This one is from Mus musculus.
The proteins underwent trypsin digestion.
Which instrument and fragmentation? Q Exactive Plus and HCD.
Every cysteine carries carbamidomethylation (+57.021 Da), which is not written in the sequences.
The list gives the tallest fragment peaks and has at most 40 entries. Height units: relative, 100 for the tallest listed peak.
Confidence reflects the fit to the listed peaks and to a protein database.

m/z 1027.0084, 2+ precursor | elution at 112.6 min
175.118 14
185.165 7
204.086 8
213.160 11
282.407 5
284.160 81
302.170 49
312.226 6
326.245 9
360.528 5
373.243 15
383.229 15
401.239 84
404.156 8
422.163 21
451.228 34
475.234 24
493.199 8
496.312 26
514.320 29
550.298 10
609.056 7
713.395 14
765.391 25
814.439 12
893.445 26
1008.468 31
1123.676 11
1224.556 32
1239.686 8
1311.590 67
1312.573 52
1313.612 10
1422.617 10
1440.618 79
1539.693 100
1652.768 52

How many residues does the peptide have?
Length: 18 residues.

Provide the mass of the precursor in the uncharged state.
2052.002 Da = 2 × (m/z − 1.00728).

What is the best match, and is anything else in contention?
{"TSLVIVESTDDQSQVFER": "99%"}

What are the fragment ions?
175.118 → y1
185.165 → internal-LV-CO
213.160 → internal-LV
284.160 → b3-H2O
302.170 → b3
312.226 → internal-VIV
326.245 → internal-LVI
373.243 → a4
383.229 → b4-H2O
401.239 → b4
451.228 → y3
496.312 → b5-H2O
514.320 → b5
550.298 → y4
765.391 → y6
893.445 → y7
1008.468 → y8
1224.556 → y10
1311.590 → y11
1422.617 → y12-H2O
1440.618 → y12
1539.693 → y13
1652.768 → y14

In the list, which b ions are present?
b3, b4 and b5.

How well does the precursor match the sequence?
The m/z should be 1027.0078 in theory, so the error is +0.5 ppm.

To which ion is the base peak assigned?
Ion: y13. m/z: 1539.693. Corresponds to the last 13 residues (VESTDDQSQVFER), charge 1+.

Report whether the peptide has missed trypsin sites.
Missed sites: 0.